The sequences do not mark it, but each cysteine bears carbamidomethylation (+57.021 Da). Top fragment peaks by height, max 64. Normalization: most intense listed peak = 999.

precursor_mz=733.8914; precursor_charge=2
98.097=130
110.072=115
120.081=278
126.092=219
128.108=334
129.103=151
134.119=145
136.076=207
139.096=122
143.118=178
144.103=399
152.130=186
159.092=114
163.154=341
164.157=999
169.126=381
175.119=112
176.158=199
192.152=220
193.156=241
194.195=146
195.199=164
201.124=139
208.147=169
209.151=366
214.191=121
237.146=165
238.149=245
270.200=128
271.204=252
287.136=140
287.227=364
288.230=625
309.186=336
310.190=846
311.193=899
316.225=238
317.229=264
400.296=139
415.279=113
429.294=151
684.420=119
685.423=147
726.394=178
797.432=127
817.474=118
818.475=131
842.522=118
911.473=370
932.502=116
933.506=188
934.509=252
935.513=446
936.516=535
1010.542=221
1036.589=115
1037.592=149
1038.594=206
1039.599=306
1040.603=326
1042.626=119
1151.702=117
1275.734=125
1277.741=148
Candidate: AVTNAVNAGLAYFR (fairly high, 90%)
PTMs: none | Elemental formula: C66H103N19O19 | Mass error: +0.3 ppm | Share of listed intensity explained: 11% | Order taken from the database: A1-A5, G9-F13
Labelled peaks:
98.097=130 <none>
110.072=115 <none>
120.081=278 <immonium F>
126.092=219 <none>
128.108=334 <none>
129.103=151 <none>
134.119=145 <none>
136.076=207 <immonium Y>
139.096=122 <none>
143.118=178 <a2>
144.103=399 <none>
152.130=186 <none>
159.092=114 <none>
163.154=341 <none>
164.157=999 <none>
169.126=381 <none>
175.119=112 <y1>
176.158=199 <none>
192.152=220 <none>
193.156=241 <none>
194.195=146 <none>
195.199=164 <none>
201.124=139 <none>
208.147=169 <none>
209.151=366 <none>
214.191=121 <none>
237.146=165 <none>
238.149=245 <none>
270.200=128 <none>
271.204=252 <none>
287.136=140 <none>
287.227=364 <none>
288.230=625 <none>
309.186=336 <none>
310.190=846 <none>
311.193=899 <none>
316.225=238 <none>
317.229=264 <none>
400.296=139 <none>
415.279=113 <none>
429.294=151 <none>
684.420=119 <none>
685.423=147 <none>
726.394=178 <y6>
797.432=127 <y7>
817.474=118 <none>
818.475=131 <none>
842.522=118 <none>
911.473=370 <y8>
932.502=116 <none>
933.506=188 <none>
934.509=252 <none>
935.513=446 <none>
936.516=535 <none>
1010.542=221 <y9>
1036.589=115 <none>
1037.592=149 <none>
1038.594=206 <none>
1039.599=306 <none>
1040.603=326 <none>
1042.626=119 <none>
1151.702=117 <none>
1275.734=125 <none>
1277.741=148 <none>

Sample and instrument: Recorded for this sample: organism: mouse cecal microbiota; treatment: 100% U-13C glucose labelling; medium: deoxygenated M9 medium with 0.3 g/L sodium thioglycolate; setting: anaerobic incubation. Protease: trypsin. Instrument: Orbitrap Fusion Lumos; fragmentation: HCD.